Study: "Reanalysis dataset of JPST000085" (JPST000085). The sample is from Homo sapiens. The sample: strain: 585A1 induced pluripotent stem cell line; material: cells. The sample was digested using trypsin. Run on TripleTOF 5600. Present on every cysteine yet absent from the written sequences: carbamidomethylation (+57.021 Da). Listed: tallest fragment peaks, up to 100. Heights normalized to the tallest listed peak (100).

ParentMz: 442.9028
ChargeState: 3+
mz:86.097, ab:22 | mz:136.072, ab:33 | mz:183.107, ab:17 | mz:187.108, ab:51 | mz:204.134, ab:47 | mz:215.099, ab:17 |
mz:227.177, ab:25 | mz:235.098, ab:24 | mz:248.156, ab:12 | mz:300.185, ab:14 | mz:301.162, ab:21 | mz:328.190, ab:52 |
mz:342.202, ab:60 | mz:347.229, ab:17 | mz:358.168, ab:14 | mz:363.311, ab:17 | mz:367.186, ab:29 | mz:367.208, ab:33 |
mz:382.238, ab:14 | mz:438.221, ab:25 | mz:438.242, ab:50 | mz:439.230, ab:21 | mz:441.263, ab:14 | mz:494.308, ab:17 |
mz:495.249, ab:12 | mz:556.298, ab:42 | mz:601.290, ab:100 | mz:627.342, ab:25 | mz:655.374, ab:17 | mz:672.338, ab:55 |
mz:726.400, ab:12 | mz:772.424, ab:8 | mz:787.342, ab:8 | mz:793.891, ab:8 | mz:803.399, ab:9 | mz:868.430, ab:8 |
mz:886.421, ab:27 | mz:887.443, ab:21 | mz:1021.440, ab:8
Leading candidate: DVLLDVAYAYGK (99%)
Modifications: none; Molecular formula: C62H95N13O19; Intensity explained: 60%; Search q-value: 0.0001; Source protein: FAST kinase domain-containing protein 4 (TBRG4, Q969Z0); Taxon: Homo sapiens; Observed mass: 1325.687 Da; Order taken from the database: D1-V2, A9-Y10, G11-K12
Fragment assignments: imm L/I (86.097) | a2 (187.108) | y2 (204.134) | b2 (215.099) | LL internal (227.177) | b3 (328.190) | LLD internal (342.202) | y4 (438.242) | b4 (441.263) | b5 (556.298) | y5 (601.290) | b6 (655.374) | y6 (672.338) | b7 (726.400) | y8-H2O (868.430) | y8 (886.421)